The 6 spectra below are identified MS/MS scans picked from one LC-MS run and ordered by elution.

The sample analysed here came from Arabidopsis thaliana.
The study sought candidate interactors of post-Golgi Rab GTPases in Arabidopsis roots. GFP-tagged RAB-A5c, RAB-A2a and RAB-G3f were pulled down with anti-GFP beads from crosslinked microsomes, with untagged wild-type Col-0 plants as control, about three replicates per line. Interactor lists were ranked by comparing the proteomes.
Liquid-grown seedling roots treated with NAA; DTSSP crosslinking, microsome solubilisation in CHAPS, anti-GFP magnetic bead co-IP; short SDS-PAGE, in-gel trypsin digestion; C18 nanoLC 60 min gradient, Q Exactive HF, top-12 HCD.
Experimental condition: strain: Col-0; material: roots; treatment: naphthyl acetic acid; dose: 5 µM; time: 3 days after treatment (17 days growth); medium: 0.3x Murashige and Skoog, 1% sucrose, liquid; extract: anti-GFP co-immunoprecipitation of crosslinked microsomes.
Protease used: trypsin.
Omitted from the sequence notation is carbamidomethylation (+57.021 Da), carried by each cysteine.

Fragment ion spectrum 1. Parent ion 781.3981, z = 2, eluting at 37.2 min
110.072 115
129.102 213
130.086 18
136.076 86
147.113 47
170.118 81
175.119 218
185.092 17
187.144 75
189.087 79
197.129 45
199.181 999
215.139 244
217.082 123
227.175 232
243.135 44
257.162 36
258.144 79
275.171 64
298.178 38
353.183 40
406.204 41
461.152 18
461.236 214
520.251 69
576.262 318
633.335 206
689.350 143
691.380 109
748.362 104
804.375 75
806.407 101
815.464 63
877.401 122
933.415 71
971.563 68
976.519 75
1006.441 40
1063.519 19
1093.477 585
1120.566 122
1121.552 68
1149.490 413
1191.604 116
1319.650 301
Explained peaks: [(175.12, "y1+"), (215.14, "a2+"), (243.14, "b2+"), (258.14, "int. SGI"), (353.18, "b3-H2O+"), (691.38, "y6+"), (806.41, "y7+"), (976.52, "y9+"), (1063.52, "y10+"), (1120.57, "y11+"), (1191.60, "y12+"), (1319.65, "y13+")]
Putative peptide: EIQAGSGIDSQSTIR
Confidence: firm, 99%
Molecular formula: C63H108N20O26
Theoretical neutral mass: 1560.7744 Da
Mass error: +4.7 ppm
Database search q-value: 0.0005

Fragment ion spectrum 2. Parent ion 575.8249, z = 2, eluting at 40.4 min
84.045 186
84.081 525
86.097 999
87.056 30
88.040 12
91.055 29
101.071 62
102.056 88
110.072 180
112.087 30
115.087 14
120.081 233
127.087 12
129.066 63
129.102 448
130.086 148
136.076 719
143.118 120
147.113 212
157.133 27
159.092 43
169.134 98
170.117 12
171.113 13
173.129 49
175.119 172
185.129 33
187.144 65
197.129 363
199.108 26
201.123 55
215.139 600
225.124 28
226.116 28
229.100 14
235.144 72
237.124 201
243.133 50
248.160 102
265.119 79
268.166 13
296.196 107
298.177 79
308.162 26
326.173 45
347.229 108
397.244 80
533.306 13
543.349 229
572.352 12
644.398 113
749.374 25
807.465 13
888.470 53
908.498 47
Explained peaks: [(84.05, "E-H2O immonium"), (84.08, "K-NH3 immonium"), (86.10, "L/I immonium"), (102.06, "a1+"), (129.10, "y1-H2O+"), (130.09, "y1-NH3+"), (136.08, "Y immonium"), (147.11, "y1+"), (169.13, "int. PV-CO"), (171.11, "int. TP-CO"), (173.13, "int. VT-CO"), (197.13, "int. PV"), (199.11, "int. TP"), (201.12, "int. VT"), (215.14, "a2+"), (225.12, "b2-H2O+"), (237.12, "int. TY-CO"), (243.13, "b2+"), (248.16, "y2+"), (265.12, "int. TY"), (296.20, "int. PVV"), (298.18, "int. TPV"), (326.17, "b3-H2O+"), (347.23, "y3+"), (397.24, "int. TPVV"), (543.35, "y5+"), (644.40, "y6+"), (807.47, "y7+"), (908.50, "y8+")]
Putative peptide: EITYTPVVTK
Confidence: good, 90%
Molecular formula: C53H87N11O17
Theoretical neutral mass: 1149.6281 Da
Mass error: +6.2 ppm
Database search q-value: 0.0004

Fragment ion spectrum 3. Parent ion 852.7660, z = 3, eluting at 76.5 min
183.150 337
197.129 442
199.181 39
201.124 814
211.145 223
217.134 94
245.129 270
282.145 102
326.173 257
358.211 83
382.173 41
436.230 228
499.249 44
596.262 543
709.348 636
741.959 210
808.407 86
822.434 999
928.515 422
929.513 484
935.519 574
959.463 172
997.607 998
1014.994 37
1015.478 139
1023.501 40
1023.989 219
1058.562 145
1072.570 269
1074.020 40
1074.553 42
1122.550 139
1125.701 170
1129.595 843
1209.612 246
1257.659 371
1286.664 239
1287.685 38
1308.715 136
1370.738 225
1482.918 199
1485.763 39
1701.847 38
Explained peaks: [(183.15, "int. LP-CO"), (197.13, "int. PV"), (201.12, "b2+"), (211.15, "int. LP"), (326.17, "int. PVE"), (436.23, "y4+"), (596.26, "y5+"), (709.35, "y6+"), (822.43, "y7+"), (935.52, "y8+"), (959.46, "y17++"), (1015.48, "y18-NH3++"), (1023.99, "y18++"), (1072.57, "y9+"), (1129.60, "y10+"), (1257.66, "y11+"), (1370.74, "y12+"), (1485.76, "y13+"), (1701.85, "y15+")]
Putative peptide: SLLPVESETDDLQGHIIICGFGR
Confidence: firm, 99%
Molecular formula: C111H178N30O37S
Theoretical neutral mass: 2555.2690 Da
Mass error: +2.8 ppm
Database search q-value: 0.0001

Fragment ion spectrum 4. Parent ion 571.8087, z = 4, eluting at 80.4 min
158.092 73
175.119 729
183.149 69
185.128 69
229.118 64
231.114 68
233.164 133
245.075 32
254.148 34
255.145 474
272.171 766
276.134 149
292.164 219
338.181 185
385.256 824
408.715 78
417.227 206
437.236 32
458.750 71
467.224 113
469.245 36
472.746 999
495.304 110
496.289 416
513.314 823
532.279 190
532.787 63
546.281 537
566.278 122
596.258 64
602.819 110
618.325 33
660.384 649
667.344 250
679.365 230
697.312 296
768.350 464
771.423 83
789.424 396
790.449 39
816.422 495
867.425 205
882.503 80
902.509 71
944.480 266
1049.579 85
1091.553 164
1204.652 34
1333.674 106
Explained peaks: [(158.09, "y1-NH3+"), (175.12, "y1+"), (255.15, "y2-NH3+"), (272.17, "y2+"), (276.13, "int. QF"), (292.16, "b2+"), (385.26, "y3+"), (437.24, "int. PPIE"), (469.25, "b4-NH3+"), (495.30, "y4-H2O+"), (496.29, "y4-NH3+"), (513.31, "y4+"), (566.28, "int. PPIEE"), (618.33, "b10++"), (660.38, "y5+"), (679.37, "int. PPIEEL"), (789.42, "y6+"), (902.51, "y7+"), (1049.58, "y8+")]
Putative peptide: YKPPIEELHQFLEFQLPR
Confidence: firm, 99%
Molecular formula: C109H162N26O28
Theoretical neutral mass: 2283.2052 Da
Mass error: +0.2 ppm
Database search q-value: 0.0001

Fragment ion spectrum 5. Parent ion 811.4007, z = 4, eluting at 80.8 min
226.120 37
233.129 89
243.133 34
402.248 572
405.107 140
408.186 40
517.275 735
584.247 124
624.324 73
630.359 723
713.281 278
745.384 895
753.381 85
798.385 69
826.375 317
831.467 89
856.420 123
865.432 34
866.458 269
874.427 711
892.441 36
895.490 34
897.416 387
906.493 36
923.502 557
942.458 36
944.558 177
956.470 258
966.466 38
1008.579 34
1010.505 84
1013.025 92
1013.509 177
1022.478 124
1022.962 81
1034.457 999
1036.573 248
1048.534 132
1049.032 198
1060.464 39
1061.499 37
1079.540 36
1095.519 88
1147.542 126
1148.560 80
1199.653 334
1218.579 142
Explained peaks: [(243.13, "int. EL"), (402.25, "y3+"), (405.11, "int. CED"), (517.28, "y4+"), (584.25, "int. PYGHE"), (630.36, "y5+"), (745.38, "y6+"), (856.42, "y7-H2O+"), (874.43, "y7+"), (923.50, "b8+"), (956.47, "b16++"), (1013.03, "b17++"), (1022.48, "y17++"), (1034.46, "y8+"), (1036.57, "b9+"), (1048.53, "b18++"), (1049.03, "b18++ isotope"), (1147.54, "y9+"), (1199.65, "b10+"), (1218.58, "y10+")]
Putative peptide: KLYSNFGLLYPYGHEELAICEDIDQVR
Confidence: firm, 99%
Molecular formula: C147H220N36O45S
Theoretical neutral mass: 3241.5754 Da
Mass error: -0.5 ppm
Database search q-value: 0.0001

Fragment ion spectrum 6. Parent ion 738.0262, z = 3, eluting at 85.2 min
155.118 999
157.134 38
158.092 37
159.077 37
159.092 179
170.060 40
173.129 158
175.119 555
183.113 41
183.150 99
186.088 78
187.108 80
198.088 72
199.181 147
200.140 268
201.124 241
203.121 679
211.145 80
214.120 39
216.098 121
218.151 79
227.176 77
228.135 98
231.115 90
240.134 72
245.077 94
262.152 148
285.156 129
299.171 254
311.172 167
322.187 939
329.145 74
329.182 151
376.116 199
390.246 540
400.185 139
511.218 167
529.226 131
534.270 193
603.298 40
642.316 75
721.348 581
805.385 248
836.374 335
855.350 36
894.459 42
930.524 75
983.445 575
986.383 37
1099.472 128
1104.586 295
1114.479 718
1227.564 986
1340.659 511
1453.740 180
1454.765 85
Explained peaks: [(158.09, "int. NA-CO"), (186.09, "int. NA"), (199.18, "int. LI-CO"), (203.12, "a2+"), (214.12, "int. VN"), (227.18, "int. LI"), (231.12, "b2+"), (245.08, "int. ED"), (285.16, "int. VNA"), (299.17, "int. NAL"), (329.15, "int. DVN"), (376.12, "int. MED"), (390.25, "y3+"), (400.19, "int. DVNA"), (721.35, "y6+"), (836.37, "y7+"), (983.45, "y8+"), (1114.48, "y9+"), (1227.56, "y10+"), (1340.66, "y11+"), (1453.74, "y12+")]
Putative peptide: VMEDVNALILMFDSEDSRK
Confidence: firm, 99%
Molecular formula: C94H154N24O33S2
Theoretical neutral mass: 2211.0552 Da
Mass error: +0.7 ppm
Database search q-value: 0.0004